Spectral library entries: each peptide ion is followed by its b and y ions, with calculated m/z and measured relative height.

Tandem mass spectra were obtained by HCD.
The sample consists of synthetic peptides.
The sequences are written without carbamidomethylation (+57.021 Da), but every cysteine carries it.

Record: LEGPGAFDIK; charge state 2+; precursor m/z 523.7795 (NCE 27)
```
mz:933.468 ab:140 (y9)
mz:804.425 ab:999 (y8)
mz:787.362 ab:40 (b8)
mz:747.404 ab:160 (y7)
mz:650.351 ab:90 (y6)
mz:593.329 ab:30 (y5)
mz:525.267 ab:10 (b6)
mz:522.292 ab:80 (y4)
mz:467.237 ab:20 (y9^2)
mz:402.716 ab:210 (y8^2)
mz:375.224 ab:30 (y3)
mz:374.205 ab:110 (y7^2)
mz:300.155 ab:100 (b3)
mz:260.197 ab:150 (y2)
mz:243.134 ab:500 (b2)
mz:147.113 ab:40 (y1)
```

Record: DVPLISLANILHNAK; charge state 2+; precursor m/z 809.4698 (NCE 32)
```
mz:1403.837 ab:110 (y13)
mz:1306.784 ab:70 (y12)
mz:1193.700 ab:300 (y11)
mz:1080.616 ab:699 (y10)
mz:1036.604 ab:20 (b10)
mz:993.584 ab:190 (y9)
mz:880.500 ab:350 (y8)
mz:809.477 ab:300 (b8)
mz:751.956 ab:30 (y14^2)
mz:702.422 ab:999 (y13^2)
mz:695.420 ab:50 (y6)
mz:653.896 ab:50 (y12^2)
mz:625.356 ab:20 (b6)
mz:597.354 ab:150 (y11^2)
mz:582.336 ab:170 (y5)
mz:540.812 ab:30 (y10^2)
mz:538.324 ab:60 (b5)
mz:497.296 ab:10 (y9^2)
mz:469.252 ab:230 (y4)
mz:425.239 ab:190 (b4)
mz:332.193 ab:140 (y3)
mz:312.155 ab:270 (b3)
mz:218.150 ab:40 (y2)
mz:215.103 ab:80 (b2)
mz:147.113 ab:30 (y1)
```

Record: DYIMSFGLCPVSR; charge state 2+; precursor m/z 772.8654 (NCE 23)
```
mz:1283.580 ab:20 (b11)
mz:1266.633 ab:80 (y11)
mz:1153.549 ab:729 (y10)
mz:1087.459 ab:110 (b9)
mz:1022.509 ab:879 (y9)
mz:935.477 ab:549 (y8)
mz:927.428 ab:110 (b8)
mz:814.344 ab:100 (b7)
mz:788.408 ab:999 (y7)
mz:757.323 ab:70 (b6)
mz:731.387 ab:230 (y6)
mz:633.820 ab:240 (y11^2)
mz:618.303 ab:629 (y5)
mz:610.254 ab:170 (b5)
mz:577.278 ab:160 (y10^2)
mz:523.222 ab:180 (b4)
mz:511.758 ab:40 (y9^2)
mz:468.242 ab:40 (y8^2)
mz:458.272 ab:519 (y4)
mz:392.182 ab:849 (b3)
mz:279.098 ab:589 (b2)
mz:262.151 ab:150 (y2)
mz:175.119 ab:50 (y1)
```

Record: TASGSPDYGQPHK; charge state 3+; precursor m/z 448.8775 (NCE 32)
```
mz:1085.501 ab:20 (y10)
mz:1028.480 ab:20 (y9)
mz:941.448 ab:340 (y8)
mz:844.395 ab:280 (y7)
mz:729.368 ab:430 (y6)
mz:616.257 ab:20 (b7)
mz:586.770 ab:40 (y11^2)
mz:566.305 ab:400 (y5)
mz:514.743 ab:120 (y9^2)
mz:509.283 ab:30 (y4)
mz:471.227 ab:999 (y8^2)
mz:422.701 ab:30 (y7^2)
mz:404.178 ab:50 (b5)
mz:381.224 ab:789 (y3)
mz:365.188 ab:90 (y6^2)
mz:317.146 ab:10 (b4)
mz:284.172 ab:150 (y2)
mz:283.656 ab:10 (y5^2)
mz:260.124 ab:30 (b3)
mz:173.092 ab:529 (b2)
mz:147.113 ab:130 (y1)
```

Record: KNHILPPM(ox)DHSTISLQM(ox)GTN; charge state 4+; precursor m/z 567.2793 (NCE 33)
```
mz:914.972 ab:80 (b16^2)
mz:850.943 ab:180 (b15^2)
mz:794.401 ab:480 (b14^2)
mz:750.885 ab:160 (b13^2)
mz:694.343 ab:140 (b12^2)
mz:659.329 ab:50 (b17^3)
mz:643.819 ab:70 (b11^2)
mz:606.372 ab:609 (b5)
mz:600.303 ab:60 (b10^2)
mz:529.936 ab:80 (b14^3)
mz:493.288 ab:569 (b4)
mz:463.231 ab:40 (b12^3)
mz:438.165 ab:50 (y4)
mz:380.204 ab:360 (b3)
mz:352.216 ab:150 (b6^2)
mz:303.690 ab:330 (b5^2)
mz:291.130 ab:80 (y3)
mz:247.148 ab:70 (b4^2)
mz:243.145 ab:60 (b2)
mz:234.108 ab:160 (y2)
mz:133.061 ab:999 (y1)
```

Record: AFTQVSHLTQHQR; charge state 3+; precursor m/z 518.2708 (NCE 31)
```
mz:1105.586 ab:20 (y9)
mz:1006.518 ab:90 (y8)
mz:919.486 ab:60 (y7)
mz:782.427 ab:130 (y6)
mz:741.384 ab:120 (y12^2)
mz:669.343 ab:150 (y5)
mz:667.850 ab:999 (y11^2)
mz:617.326 ab:150 (y10^2)
mz:568.295 ab:60 (y4)
mz:553.297 ab:300 (y9^2)
mz:503.762 ab:260 (y8^2)
mz:460.246 ab:110 (y7^2)
mz:440.236 ab:80 (y3)
mz:391.717 ab:20 (y6^2)
mz:320.160 ab:20 (b3)
mz:303.178 ab:20 (y2)
mz:220.622 ab:10 (y3^2)
mz:219.113 ab:150 (b2)
mz:175.119 ab:50 (y1)
```

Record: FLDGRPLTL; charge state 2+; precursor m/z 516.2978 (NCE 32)
```
mz:900.494 ab:20 (b8)
mz:884.520 ab:200 (y8)
mz:799.446 ab:40 (b7)
mz:771.436 ab:999 (y7)
mz:656.409 ab:230 (y6)
mz:589.309 ab:20 (b5)
mz:443.286 ab:30 (y4)
mz:376.187 ab:10 (b3)
mz:261.160 ab:70 (b2)
mz:132.102 ab:30 (y1)
```

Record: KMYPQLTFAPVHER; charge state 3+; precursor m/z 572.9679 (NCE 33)
```
mz:1197.637 ab:10 (y10)
mz:1080.555 ab:30 (b9)
mz:1069.579 ab:60 (y9)
mz:1009.518 ab:70 (b8)
mz:956.495 ab:160 (y8)
mz:862.449 ab:110 (b7)
mz:855.447 ab:270 (y7)
mz:761.401 ab:120 (b6)
mz:729.380 ab:30 (y12^2)
mz:708.379 ab:280 (y6)
mz:648.317 ab:240 (b5)
mz:647.849 ab:80 (y11^2)
mz:638.842 ab:20 (b11^2)
mz:637.342 ab:999 (y5)
mz:540.289 ab:120 (y4)
mz:520.259 ab:30 (b4)
mz:478.751 ab:20 (y8^2)
mz:441.220 ab:210 (y3)
mz:431.728 ab:70 (b7^2)
mz:428.227 ab:20 (y7^2)
mz:423.206 ab:170 (b3)
mz:381.204 ab:30 (b6^2)
mz:354.693 ab:100 (y6^2)
mz:324.662 ab:60 (b5^2)
mz:319.174 ab:360 (y5^2)
mz:304.162 ab:40 (y2)
mz:270.648 ab:10 (y4^2)
mz:260.143 ab:30 (b2)
mz:221.114 ab:30 (y3^2)
mz:175.119 ab:90 (y1)
```

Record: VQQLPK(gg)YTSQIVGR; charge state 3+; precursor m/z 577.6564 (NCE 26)
```
mz:1262.685 ab:70 (y10)
mz:923.495 ab:90 (y8)
mz:760.431 ab:120 (y7)
mz:752.418 ab:160 (y12^2)
mz:688.388 ab:190 (y11^2)
mz:659.383 ab:160 (y6)
mz:631.846 ab:999 (y10^2)
mz:583.320 ab:20 (y9^2)
mz:572.352 ab:60 (y5)
mz:469.277 ab:100 (b4)
mz:462.251 ab:10 (y8^2)
mz:444.293 ab:70 (y4)
mz:356.193 ab:170 (b3)
mz:331.209 ab:60 (y3)
mz:232.140 ab:60 (y2)
mz:228.134 ab:240 (b2)
mz:175.119 ab:20 (y1)
```

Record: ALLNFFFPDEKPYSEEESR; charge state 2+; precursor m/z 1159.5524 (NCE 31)
```
mz:1906.849 ab:30 (y15)
mz:1759.781 ab:170 (y14)
mz:1612.713 ab:310 (y13)
mz:1465.644 ab:999 (y12)
mz:1368.591 ab:60 (y11)
mz:1253.564 ab:220 (y10)
mz:1124.522 ab:140 (y9)
mz:1067.492 ab:70 (y17^2)
mz:1065.540 ab:20 (b9)
mz:1010.950 ab:80 (y16^2)
mz:996.427 ab:500 (y8)
mz:953.928 ab:60 (y15^2)
mz:899.374 ab:30 (y7)
mz:880.394 ab:60 (y14^2)
mz:853.461 ab:50 (b7)
mz:806.860 ab:130 (y13^2)
mz:736.311 ab:50 (y6)
mz:733.326 ab:150 (y12^2)
mz:706.392 ab:90 (b6)
mz:649.279 ab:20 (y5)
mz:627.286 ab:40 (y10^2)
mz:559.324 ab:160 (b5)
mz:520.236 ab:80 (y4)
mz:412.255 ab:90 (b4)
mz:391.194 ab:60 (y3)
mz:298.213 ab:70 (b3)
mz:262.151 ab:110 (y2)
mz:185.128 ab:110 (b2)
mz:175.119 ab:40 (y1)
```

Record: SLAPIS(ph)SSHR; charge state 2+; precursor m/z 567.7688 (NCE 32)
```
mz:934.414 ab:80 (y8)
mz:863.377 ab:240 (y7)
mz:653.240 ab:160 (y5)
mz:486.242 ab:110 (y4)
mz:467.711 ab:340 (y8^2)
mz:432.192 ab:999 (y7^2)
mz:399.210 ab:50 (y3)
mz:369.213 ab:20 (b4)
mz:312.178 ab:40 (y2)
mz:272.160 ab:170 (b3)
mz:201.123 ab:789 (b2)
mz:175.119 ab:150 (y1)
```